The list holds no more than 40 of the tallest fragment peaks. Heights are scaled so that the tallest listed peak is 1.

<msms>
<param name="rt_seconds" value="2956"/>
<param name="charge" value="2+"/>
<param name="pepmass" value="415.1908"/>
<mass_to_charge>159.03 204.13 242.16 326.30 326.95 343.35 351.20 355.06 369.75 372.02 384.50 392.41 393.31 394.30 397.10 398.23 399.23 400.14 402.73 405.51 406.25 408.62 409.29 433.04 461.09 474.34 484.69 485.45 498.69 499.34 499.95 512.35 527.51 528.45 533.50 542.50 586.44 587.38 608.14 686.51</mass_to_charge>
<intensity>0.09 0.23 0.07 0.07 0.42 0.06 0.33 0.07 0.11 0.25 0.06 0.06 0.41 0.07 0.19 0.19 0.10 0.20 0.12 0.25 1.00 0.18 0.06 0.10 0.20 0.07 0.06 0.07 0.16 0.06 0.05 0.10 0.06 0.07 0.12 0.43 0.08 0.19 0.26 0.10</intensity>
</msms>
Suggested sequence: ESDFFGK, highly likely
Theoretical neutral mass: 828.3654 Da
Precursor error: +2.0 ppm
Explained intensity: 30%
Protein match: Aminomethyltransferase (gcvT, P54378)
Location: 264-270
Precursor neutral mass: 828.367 Da
Fragment assignments:
406.25 precursor-H2O^2
351.20 y3
608.14 b5-H2O
204.13 y2
461.09 b4-H2O

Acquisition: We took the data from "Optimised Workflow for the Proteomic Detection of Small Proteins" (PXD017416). Sampled organism(s): Bacillus subtilis subsp. subtilis str. 168. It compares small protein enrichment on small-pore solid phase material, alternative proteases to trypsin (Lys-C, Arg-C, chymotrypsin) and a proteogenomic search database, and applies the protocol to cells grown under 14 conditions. Sample conditions: strain: 168 trp+; material: cells; extract: Lys-C digest; method: LTQ Orbitrap Elite, CID. Proteolysis: trypsin. Acquired with CID fragmentation. Expect fragment mass errors of up to 0.5 m/z.